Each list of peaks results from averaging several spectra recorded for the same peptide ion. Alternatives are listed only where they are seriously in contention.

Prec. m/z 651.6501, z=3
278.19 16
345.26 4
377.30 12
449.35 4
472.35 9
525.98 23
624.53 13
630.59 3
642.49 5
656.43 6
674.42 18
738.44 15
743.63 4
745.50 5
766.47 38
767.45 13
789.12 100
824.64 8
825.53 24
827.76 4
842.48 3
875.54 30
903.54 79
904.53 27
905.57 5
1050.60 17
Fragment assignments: y2+ +MK = 278.19, y3+ +V = 377.30, y7+ = 825.53, y9+ +PQ = 1050.60, y9++ = 525.98, y14++ = 842.48, b4+ = 472.35, b6+ +YM = 766.47, b7+ +H = 903.54, b13++ = 789.12, a6+ = 738.44, a7+ = 875.54, b6+ iso1 = 767.45, b7+ iso1 = 904.53
What it could be:
1. IRDSYMHPQFVSDVMK: probable, 90%
Molecular formula: C86H133N23O25S2 | Cleavages seen: 7 of 15 | Order taken from the database: I1-R2, D3-S4, Y5-M6, P8-Q9, F10-D13, M15-K16

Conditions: The sample is from Zea mays. MS2 fragmentation method: HCD. The fragment scans are low resolution (about ±0.5 m/z).